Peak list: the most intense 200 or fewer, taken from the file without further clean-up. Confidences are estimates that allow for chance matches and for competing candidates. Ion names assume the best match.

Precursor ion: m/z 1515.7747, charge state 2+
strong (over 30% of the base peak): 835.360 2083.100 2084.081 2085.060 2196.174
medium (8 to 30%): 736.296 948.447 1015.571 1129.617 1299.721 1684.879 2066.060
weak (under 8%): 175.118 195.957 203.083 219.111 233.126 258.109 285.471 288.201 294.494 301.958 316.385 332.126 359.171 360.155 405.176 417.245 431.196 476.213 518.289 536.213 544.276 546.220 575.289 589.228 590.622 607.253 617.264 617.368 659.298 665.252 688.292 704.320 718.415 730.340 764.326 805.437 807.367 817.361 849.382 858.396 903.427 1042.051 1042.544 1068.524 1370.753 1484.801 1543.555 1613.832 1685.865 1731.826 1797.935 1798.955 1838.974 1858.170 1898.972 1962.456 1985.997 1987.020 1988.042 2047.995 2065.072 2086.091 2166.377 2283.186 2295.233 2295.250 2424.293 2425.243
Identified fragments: y1 at 175.118, int AM at 203.083, b2 at 219.111, int ADA at 258.109, y2 at 288.201, int AME at 332.126, int MEV at 360.155, b4 at 405.176, y3 at 417.245, int AMEV at 431.196, b5 at 476.213, y4 at 518.289, b6 at 607.253, y5 at 617.368, y6 at 718.415, b7 at 736.296, y7 at 805.437, a8 at 807.367, b8-H2O at 817.361, b8 at 835.360, b9 at 948.447, y9 at 1015.571, y20++ at 1042.051, y20++ 13C at 1042.544, y10 at 1129.617, y12 at 1299.721, y13 at 1370.753, y14 at 1484.801, y15 at 1613.832, y16 at 1684.879, b17 at 1731.826, y20-H2O at 2065.072, y20-NH3 at 2066.060, y20 at 2083.100, y21 at 2196.174, y22 at 2295.250, y23 at 2424.293
Matches: {"AFADAMEVIPSTLAENAGLNPISTVTELR": "99%"}
Modifications: none
Error: -1.0 ppm
Explained intensity: 60%
Backbone bonds with an ion: 21 of 28
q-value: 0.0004
Protein: T-complex protein 1 subunit delta (CCT4, P50991)
Location: 453-481
Protein's organism: Homo sapiens
Neutral mass: 3029.535 Da
Stretches of unproven order: A1-F2, A3-D4, P10-L13, G18-L19, P21-I22

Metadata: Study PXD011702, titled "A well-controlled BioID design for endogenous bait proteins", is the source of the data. Sample from Homo sapiens. The sample: strain: HCT116; material: cells; treatment: doxorubicin and biotin; dose: doxorubicin 1 µM; biotin 50 µM; time: 24 h; medium: McCoy's 5A with dialyzed FBS; extract: streptavidin enrichment of biotinylated proteins. Proteins were proteolysed with trypsin. Mass spectrometer used: Q Exactive. The peak lists were processed by MaxQuant, which moves fragments of known charge to their 1+ m/z.